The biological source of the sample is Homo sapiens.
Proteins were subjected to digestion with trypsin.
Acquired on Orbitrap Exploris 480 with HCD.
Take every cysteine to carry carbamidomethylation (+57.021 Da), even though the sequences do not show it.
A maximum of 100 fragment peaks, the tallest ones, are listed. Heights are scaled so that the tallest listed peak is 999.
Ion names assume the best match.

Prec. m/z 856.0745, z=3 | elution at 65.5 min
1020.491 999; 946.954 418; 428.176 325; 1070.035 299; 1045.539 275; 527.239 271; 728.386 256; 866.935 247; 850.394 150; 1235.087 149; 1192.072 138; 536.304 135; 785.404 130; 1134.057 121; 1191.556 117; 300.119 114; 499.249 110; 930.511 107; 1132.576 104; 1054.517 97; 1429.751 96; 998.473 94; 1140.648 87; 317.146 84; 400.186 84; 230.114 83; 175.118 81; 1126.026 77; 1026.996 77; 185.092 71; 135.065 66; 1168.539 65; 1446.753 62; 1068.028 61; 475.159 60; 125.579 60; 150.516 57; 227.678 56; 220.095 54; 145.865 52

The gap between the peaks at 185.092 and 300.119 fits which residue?
A residue mass of 115.027, that of aspartate (D), matches the observed gap of 115.027.

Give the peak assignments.
175.118 y1, 536.304 y9++, 728.386 y13++, 785.404 y14++, 866.935 y15++, 946.954 y16++, 1020.491 y17++, 1070.035 y18++, 1134.057 y19++, 1191.556 y20++, 1235.087 y21++, 185.092 b2, 300.119 b3, 428.176 b4, 527.239 b5, 499.249 a5, 850.394 prec-NH3+++

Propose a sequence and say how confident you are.
PSDQVFCYNPATDSWSAVRPLR
Match confidence: very strong, 99%

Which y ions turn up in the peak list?
y1, y9, y13, y14, y15, y16, y17, y18, y19, y20 and y21.

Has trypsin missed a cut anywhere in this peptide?
None were missed.

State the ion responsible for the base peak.
The peak at m/z 1020.491 is y17++: the last 17 residues (FCYNPATDSWSAVRPLR), charge 2+.